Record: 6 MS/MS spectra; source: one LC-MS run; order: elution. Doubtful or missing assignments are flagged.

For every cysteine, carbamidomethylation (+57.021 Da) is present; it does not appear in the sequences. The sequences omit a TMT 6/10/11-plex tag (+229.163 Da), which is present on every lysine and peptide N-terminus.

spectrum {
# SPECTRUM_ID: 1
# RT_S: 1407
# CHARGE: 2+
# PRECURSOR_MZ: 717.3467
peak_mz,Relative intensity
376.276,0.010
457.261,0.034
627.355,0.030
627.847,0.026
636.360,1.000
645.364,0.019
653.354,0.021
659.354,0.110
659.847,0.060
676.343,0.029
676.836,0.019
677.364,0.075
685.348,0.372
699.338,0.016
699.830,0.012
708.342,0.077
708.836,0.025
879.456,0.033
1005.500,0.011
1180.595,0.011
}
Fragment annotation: 376.276 y1, 879.456 y5, 1005.500 y7-H3PO4, 457.261 b3-H3PO4, 685.348 b5-H3PO4, 708.342 prec-H2O^2, 708.836 prec-NH3^2
Candidate: TGS(+79.97)NNM(+15.99)QK
Probability: 75%
Alternative assignments: T(+79.97)GSNNM(+15.99)QK 20%
From protein: WD repeat-containing protein, putative (PF3D7_1228800, Q8I5D0) | Residues: 1602-1609

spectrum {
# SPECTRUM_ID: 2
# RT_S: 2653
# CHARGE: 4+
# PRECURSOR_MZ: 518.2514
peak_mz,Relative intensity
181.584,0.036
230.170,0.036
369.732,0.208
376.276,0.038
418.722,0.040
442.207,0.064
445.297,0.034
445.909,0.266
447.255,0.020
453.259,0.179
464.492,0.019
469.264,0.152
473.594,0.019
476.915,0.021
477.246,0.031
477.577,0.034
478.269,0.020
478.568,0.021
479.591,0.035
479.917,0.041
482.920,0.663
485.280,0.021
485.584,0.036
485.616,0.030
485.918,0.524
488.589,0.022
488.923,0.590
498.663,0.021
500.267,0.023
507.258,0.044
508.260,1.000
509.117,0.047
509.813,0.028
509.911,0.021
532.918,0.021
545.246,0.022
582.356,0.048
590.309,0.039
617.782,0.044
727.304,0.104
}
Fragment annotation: 376.276 y1, 418.722 y4^2, 478.568 y8^3, 508.260 b2, 617.782 b7^2, 509.911 b9^3, 445.297 y2-H3PO4, 582.356 y3-H3PO4, 369.732 y4-H3PO4^2, 590.309 y7-H3PO4^2, 230.170 cleaved tag
Candidate: YDERYYDRHS(+79.97)K
Probability: 95%
PTMs: phosphorylation on S10 | Molecular formula: C83[13C]8H135N22[15N]2O29P | Theoretical neutral mass: 2068.9773 Da | From protein: RNA helicase (PF3D7_1030100, Q8IJA4) | Residues: 218-228

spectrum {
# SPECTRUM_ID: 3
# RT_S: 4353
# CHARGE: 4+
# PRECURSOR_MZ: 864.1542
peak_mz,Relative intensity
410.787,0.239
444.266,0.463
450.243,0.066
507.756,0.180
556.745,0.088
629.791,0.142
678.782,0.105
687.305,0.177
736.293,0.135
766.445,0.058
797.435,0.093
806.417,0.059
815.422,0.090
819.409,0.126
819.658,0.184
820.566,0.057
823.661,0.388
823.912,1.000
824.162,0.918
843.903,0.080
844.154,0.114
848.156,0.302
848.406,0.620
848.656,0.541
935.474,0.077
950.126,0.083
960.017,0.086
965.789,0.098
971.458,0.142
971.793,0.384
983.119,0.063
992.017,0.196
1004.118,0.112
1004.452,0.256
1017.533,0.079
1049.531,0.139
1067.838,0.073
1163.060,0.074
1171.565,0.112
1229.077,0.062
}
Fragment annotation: 820.566 y3, 410.787 y3^2, 797.435 y9^2, 935.474 y11^2, 992.017 y12^2, 1049.531 y13^2, 1171.565 y15^2, 1229.077 y16^2, 1004.118 y20^3, 444.266 b2, 556.745 b7^2, 678.782 b9^2, 736.293 b10^2, 960.017 y12-CH4SO^2, 1017.533 y13-CH4SO^2, 1163.060 y15-NH3^2, 450.243 b6-H3PO4^2, 507.756 b7-H3PO4^2, 629.791 b9-H3PO4^2, 687.305 b10-H3PO4^2, 848.156 prec-CH4SO^4, 848.406 prec-CH4SO^4 isotope, 848.656 prec-CH4SO^4 2nd isotope, 1004.452 y20^3 isotope
Candidate: VDTRES(+79.97)DEDDLM(+15.99)ENEQWTDSKK
Probability: 70%
Alternative assignments: VDT(+79.97)RESDEDDLM(+15.99)ENEQWTDSKK 20%
From protein: RNA-binding protein, putative (PF3D7_1004400, Q8IJZ3) | Residues: 847-868

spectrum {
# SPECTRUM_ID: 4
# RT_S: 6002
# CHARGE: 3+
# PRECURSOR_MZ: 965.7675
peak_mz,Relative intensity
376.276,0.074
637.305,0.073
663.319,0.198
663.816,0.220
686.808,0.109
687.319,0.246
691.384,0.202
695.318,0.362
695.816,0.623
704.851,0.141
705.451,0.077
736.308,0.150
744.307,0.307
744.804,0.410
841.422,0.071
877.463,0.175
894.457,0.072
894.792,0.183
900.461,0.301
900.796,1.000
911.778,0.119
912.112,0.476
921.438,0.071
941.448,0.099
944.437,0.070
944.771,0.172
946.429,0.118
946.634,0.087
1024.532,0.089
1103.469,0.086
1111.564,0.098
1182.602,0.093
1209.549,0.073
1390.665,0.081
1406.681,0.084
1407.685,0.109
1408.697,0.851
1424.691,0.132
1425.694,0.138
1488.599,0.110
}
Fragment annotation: 376.276 y1, 691.384 y4, 877.463 y5, 1024.532 y6, 1111.564 y7, 1182.602 y8, 1408.697 y10, 704.851 y10^2, 744.307 b10^2, 695.318 b10-H3PO4^2, 944.437 prec-CH4SO^3, 744.804 b10^2 isotope, 944.771 prec-CH4SO^3 isotope
Candidate: SNS(+79.97)RNDEM(+15.99)LDPEASFWGEEK
Probability: 50%
Alternative assignments: S(+79.97)NSRNDEM(+15.99)LDPEASFWGEEK 40%
From protein: Apical membrane antigen 1 (PF3D7_1133400, Q7KQK5) | Residues: 588-607

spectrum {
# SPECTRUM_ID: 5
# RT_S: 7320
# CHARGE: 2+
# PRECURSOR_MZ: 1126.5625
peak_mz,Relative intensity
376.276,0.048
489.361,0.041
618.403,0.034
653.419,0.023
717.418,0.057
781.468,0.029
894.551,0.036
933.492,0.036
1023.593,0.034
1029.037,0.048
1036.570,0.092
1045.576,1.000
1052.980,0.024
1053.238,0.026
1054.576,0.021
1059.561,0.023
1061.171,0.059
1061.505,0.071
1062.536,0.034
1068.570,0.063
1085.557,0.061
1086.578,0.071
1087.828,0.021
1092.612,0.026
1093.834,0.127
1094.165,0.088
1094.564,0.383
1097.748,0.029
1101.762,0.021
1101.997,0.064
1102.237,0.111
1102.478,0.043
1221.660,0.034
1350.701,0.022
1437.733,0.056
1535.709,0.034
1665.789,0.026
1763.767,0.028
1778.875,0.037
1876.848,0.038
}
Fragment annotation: 376.276 y1, 489.361 y2, 618.403 y3, 781.468 y4, 894.551 y5, 1023.593 y6, 1535.709 y10, 717.418 b4, 933.492 b6, 1062.536 b7, 1763.767 b12, 1876.848 b13, 1092.612 y7-H3PO4, 1221.660 y8-H3PO4, 1350.701 y9-H3PO4, 1437.733 y10-H3PO4, 653.419 b4-CH4SO, 1665.789 b12-H3PO4, 1778.875 b13-H3PO4, 1094.564 prec-CH4SO^2
Candidate: NM(+15.99)LLSEES(+79.97)ELYEIK
Probability: 99%
PTMs: oxidation on M2 and phosphorylation on S8 | Molecular formula: C90[13C]8H161N18[15N]2O35PS | Theoretical neutral mass: 2251.1101 Da | From protein: Uncharacterized protein (PF3D7_1003000, Q8IK06) | Residues: 778-791

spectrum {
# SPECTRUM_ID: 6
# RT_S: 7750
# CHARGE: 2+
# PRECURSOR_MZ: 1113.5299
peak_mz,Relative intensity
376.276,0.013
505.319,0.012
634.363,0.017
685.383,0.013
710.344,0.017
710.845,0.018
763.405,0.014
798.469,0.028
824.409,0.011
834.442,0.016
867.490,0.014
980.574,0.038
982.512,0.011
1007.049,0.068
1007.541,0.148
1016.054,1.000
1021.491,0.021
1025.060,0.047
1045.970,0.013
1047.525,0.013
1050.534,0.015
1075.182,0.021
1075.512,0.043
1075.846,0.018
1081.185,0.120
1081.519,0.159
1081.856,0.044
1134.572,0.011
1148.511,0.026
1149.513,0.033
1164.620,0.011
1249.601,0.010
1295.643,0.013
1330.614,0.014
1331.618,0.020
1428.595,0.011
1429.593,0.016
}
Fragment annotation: 376.276 y1, 505.319 y2, 634.363 y3, 763.405 y4, 834.442 y5, 1148.511 y7, 1428.595 y9, 685.383 b4, 798.469 b5, 1050.534 y7-H3PO4, 1330.614 y9-H3PO4, 867.490 b6-H3PO4, 980.574 b7-H3PO4, 1149.513 y7 isotope, 1331.618 y9-H3PO4 isotope, 1429.593 y9 isotope
Candidate: NLNNIS(+79.97)IS(+79.97)FAEEEK
Probability: 90%
PTMs: phosphorylation on S6 and phosphorylation on S8 | Molecular formula: C85[13C]8H152N20[15N]2O36P2 | Theoretical neutral mass: 2225.0424 Da | From protein: E1 ubiquitin-activating enzyme (PF3D7_1225800, Q8I5F9) | Residues: 868-881

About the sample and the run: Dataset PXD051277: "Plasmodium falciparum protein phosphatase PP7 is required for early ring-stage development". Material from Plasmodium falciparum 3D7 was analysed. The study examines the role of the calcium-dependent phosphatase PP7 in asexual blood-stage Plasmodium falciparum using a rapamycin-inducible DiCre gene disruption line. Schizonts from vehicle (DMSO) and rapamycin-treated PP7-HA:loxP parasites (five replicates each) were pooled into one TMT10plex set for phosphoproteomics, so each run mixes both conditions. Saponin-lysed schizont pellets, urea lysis, LysC/trypsin digestion, TMT10plex labelling and pooling, SMOAC (TiO2 then Fe-NTA) phosphopeptide enrichment, basic reversed-phase fractionation; Orbitrap Eclipse with HCD MS2 or SPS-MS3 acquisition. Sample conditions: strain: 3D7 DiCre PP7-HA:loxP; material: schizonts (saponin-lysed parasite pellet); medium: RPMI 1640 with Albumax II in human erythrocytes; extract: SMOAC phosphopeptide enrichment, basic reversed-phase fractionation; tmt channels: vehicle (DMSO) vs rapamycin-induced PP7 disruption, 5 each; fraction: fraction 4. Proteins were subjected to digestion with trypsin. Recorded with CID fragmentation (instrument: Orbitrap Eclipse).